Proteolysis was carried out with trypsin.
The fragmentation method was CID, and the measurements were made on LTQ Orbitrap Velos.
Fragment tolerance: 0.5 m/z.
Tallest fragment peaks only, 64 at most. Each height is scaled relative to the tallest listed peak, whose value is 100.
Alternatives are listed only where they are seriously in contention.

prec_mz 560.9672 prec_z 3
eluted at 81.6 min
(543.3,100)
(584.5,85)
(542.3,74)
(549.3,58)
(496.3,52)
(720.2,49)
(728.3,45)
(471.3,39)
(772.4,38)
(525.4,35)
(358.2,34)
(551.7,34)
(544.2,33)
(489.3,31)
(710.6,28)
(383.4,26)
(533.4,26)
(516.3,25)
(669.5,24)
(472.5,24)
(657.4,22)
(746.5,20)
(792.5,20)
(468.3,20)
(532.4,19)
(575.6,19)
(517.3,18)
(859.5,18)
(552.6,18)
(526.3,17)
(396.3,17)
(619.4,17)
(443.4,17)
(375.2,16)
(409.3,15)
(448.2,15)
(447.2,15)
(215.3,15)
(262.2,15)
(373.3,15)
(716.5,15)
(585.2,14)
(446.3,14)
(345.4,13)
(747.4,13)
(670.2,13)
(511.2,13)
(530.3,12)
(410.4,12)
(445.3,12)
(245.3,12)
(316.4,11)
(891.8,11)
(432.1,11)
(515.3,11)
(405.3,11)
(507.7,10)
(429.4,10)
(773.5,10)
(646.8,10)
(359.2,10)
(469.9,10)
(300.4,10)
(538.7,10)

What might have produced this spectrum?
1. EITGLKPAVDTFFDK (prob. 99%)

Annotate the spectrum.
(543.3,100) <unassigned>
(584.5,85) <y10++>
(542.3,74) <unassigned>
(549.3,58) <unassigned>
(496.3,52) <b5-H2O>
(720.2,49) <y13++>
(728.3,45) <unassigned>
(471.3,39) <unassigned>
(772.4,38) <y6>
(525.4,35) <unassigned>
(358.2,34) <unassigned>
(551.7,34) <unassigned>
(544.2,33) <unassigned>
(489.3,31) <unassigned>
(710.6,28) <b13++>
(383.4,26) <unassigned>
(533.4,26) <unassigned>
(516.3,25) <unassigned>
(669.5,24) <y12++>
(472.5,24) <unassigned>
(657.4,22) <y5>
(746.5,20) <unassigned>
(792.5,20) <unassigned>
(468.3,20) <unassigned>
(532.4,19) <unassigned>
(575.6,19) <unassigned>
(517.3,18) <unassigned>
(859.5,18) <unassigned>
(552.6,18) <unassigned>
(526.3,17) <unassigned>
(396.3,17) <unassigned>
(619.4,17) <unassigned>
(443.4,17) <unassigned>
(375.2,16) <unassigned>
(409.3,15) <y3>
(448.2,15) <unassigned>
(447.2,15) <unassigned>
(215.3,15) <unassigned>
(262.2,15) <y2>
(373.3,15) <unassigned>
(716.5,15) <unassigned>
(585.2,14) <unassigned>
(446.3,14) <unassigned>
(345.4,13) <unassigned>
(747.4,13) <unassigned>
(670.2,13) <unassigned>
(511.2,13) <unassigned>
(530.3,12) <unassigned>
(410.4,12) <unassigned>
(445.3,12) <unassigned>
(245.3,12) <unassigned>
(316.4,11) <unassigned>
(891.8,11) <unassigned>
(432.1,11) <unassigned>
(515.3,11) <unassigned>
(405.3,11) <unassigned>
(507.7,10) <unassigned>
(429.4,10) <unassigned>
(773.5,10) <y6 isotope>
(646.8,10) <unassigned>
(359.2,10) <unassigned>
(469.9,10) <unassigned>
(300.4,10) <unassigned>
(538.7,10) <unassigned>

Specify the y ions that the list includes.
y2, y3, y5, y6, y10, y12 and y13.